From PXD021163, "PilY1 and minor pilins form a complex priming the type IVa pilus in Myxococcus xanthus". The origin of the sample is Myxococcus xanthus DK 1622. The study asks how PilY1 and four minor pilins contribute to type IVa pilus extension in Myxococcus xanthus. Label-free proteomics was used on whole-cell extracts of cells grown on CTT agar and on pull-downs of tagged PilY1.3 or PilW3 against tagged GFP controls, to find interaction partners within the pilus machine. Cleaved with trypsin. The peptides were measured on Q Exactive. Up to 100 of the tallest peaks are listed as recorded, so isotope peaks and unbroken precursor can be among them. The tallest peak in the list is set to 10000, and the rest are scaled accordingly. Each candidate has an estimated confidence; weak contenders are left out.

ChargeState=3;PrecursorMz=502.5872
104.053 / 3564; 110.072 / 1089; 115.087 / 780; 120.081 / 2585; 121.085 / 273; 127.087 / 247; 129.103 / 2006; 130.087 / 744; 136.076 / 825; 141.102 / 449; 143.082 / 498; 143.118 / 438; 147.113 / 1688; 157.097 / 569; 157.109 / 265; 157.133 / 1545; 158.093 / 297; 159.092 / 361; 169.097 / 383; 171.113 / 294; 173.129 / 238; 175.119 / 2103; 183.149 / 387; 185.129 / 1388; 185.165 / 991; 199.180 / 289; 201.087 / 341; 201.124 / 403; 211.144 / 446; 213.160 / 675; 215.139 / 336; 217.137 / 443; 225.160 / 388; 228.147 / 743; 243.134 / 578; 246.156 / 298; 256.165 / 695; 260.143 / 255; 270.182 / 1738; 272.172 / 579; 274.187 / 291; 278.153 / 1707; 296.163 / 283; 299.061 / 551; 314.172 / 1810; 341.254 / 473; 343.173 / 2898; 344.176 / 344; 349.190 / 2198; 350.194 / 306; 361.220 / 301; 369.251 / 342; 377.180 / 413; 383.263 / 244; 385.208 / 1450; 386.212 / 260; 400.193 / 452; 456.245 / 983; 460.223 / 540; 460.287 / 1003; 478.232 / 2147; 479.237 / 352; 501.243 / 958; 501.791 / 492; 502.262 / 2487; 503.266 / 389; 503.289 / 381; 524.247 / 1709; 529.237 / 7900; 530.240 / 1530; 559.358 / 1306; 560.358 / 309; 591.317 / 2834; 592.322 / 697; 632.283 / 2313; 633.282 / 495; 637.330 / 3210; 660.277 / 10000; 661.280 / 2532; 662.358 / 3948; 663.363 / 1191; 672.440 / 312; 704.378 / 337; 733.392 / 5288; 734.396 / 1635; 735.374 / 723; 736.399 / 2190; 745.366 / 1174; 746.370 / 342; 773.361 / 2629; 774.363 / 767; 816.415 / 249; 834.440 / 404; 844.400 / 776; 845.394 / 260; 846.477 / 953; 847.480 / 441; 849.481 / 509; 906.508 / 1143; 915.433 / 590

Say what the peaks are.
147.113 [y1 +K], 278.153 [y2 +M], 349.190 [y3 +A], 478.232 [y4 +E], 591.317 [y5 +I], 296.163 [y5++], 662.358 [y6 +A], 733.392 [y7 +A], 846.477 [y8 +L], 228.147 [b2 +RA], 343.173 [b3 +N[Deamidated]], 400.193 [b4 +G], 529.237 [b5 +E], 660.277 [b6 +M], 773.361 [b7 +L], 844.400 [b8 +A], 915.433 [b9 +A], 129.103 [y1-H2O], 130.087 [y1-NH3], 260.143 [y2-H2O], 460.223 [y4-H2O], 501.243 [a5], 632.283 [a6], 745.366 [a7], 115.087 [internal-AA-CO], 143.082 [internal-AA], 157.133 [internal-LA-CO], 185.129 [internal-LA], 201.087 [internal-EA], 215.139 [internal-IE-CO], 243.134 [internal-IE], 256.165 [internal-LAA], 314.172 [internal-AIE], 369.251 [internal-LAAI], 385.208 [internal-AAIE], 104.053 [imm(M)], 344.176 [b3 iso1], 350.194 [y3 iso1], 386.212 [internal-AAIE iso1], 479.237 [y4 iso1], 530.240 [b5 iso1], 592.322 [y5 iso1], 633.282 [a6 iso1], 661.280 [b6 iso1], 663.363 [y6 iso1], 734.396 [y7 iso1], 746.370 [a7 iso1], 774.363 [b7 iso1], 847.480 [y8 iso1]

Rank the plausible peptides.
1. RAN[Deamidated]GEMLAAIEAMK [0.99]

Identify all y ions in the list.
y1, y2, y3, y4, y5, y6, y7 and y8.

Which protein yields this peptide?
Tetratricopeptide repeat protein (MXAN_2541, Q1D9B3), residues 325 to 338.

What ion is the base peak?
The annotation at m/z 660.277 is b6, which stands for the first 6 residues (RANGEM), charge 1+.